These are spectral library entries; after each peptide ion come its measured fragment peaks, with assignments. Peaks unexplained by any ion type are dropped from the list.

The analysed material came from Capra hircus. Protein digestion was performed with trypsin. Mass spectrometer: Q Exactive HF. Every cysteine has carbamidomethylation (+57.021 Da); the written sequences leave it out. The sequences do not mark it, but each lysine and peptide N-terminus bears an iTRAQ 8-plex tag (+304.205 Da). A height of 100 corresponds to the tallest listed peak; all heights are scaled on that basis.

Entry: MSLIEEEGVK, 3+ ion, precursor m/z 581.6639
102.055 | 77 <E immonium>;
129.103 | 23 <GV-CO internal>;
157.097 | 4 <GV internal>;
169.061 | 6 <EG-H2O internal>;
187.071 | 8 <EG internal>;
241.082 | 25 <EE-H2O internal>;
243.135 | 10 <IE internal>;
259.094 | 18 <EE internal>;
408.252 | 9 <a_1>;
436.250 | 37 <b_1>;
451.315 | 88 <y_1>;
505.273 | 38 <b_2-H2O>;
523.283 | 55 <b_2>;
550.383 | 16 <y_2>;
607.408 | 28 <y_3>;
608.374 | 20 <a_3>;
618.354 | 29 <b_3-H2O>;
636.366 | 100 <b_3>;
736.447 | 9 <y_4>;
749.452 | 34 <b_4>;
878.500 | 33 <b_5>;
994.538 | 4 <y_6>;
1007.536 | 9 <b_6>
Estimated probability: 0.99

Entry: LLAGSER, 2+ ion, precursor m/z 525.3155
102.055 | 16 <E immonium>;
112.087 | 21 <R-NH3 immonium>;
158.093 | 16 <y_1-NH3>;
175.119 | 100 <y_1>;
287.136 | 9 <y_2-NH3>;
374.168 | 9 <y_3-NH3>;
390.297 | 12 <a_1>;
418.292 | 73 <b_1>;
431.189 | 11 <y_4-NH3>;
448.217 | 21 <y_4>;
502.227 | 12 <y_5-NH3>;
519.253 | 53 <y_5>;
531.377 | 27 <b_2>;
602.416 | 8 <b_3>;
632.334 | 80 <y_6>;
659.433 | 10 <b_4>
Estimated probability: 0.95

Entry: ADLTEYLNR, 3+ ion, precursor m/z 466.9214
102.055 | 31 <E immonium>;
136.076 | 69 <Y immonium>;
158.093 | 9 <y_1-NH3>;
175.119 | 33 <y_1>;
272.137 | 14 <y_2-NH3>;
289.163 | 14 <y_2>;
305.209 | 56 <tag ion>;
376.245 | 30 <b_1>;
402.246 | 27 <y_3>;
491.273 | 100 <b_2>;
565.312 | 36 <y_4>;
604.358 | 8 <b_3>;
687.394 | 11 <b_4-H2O>;
694.348 | 21 <y_5>;
795.396 | 11 <y_6>
Estimated probability: 0.99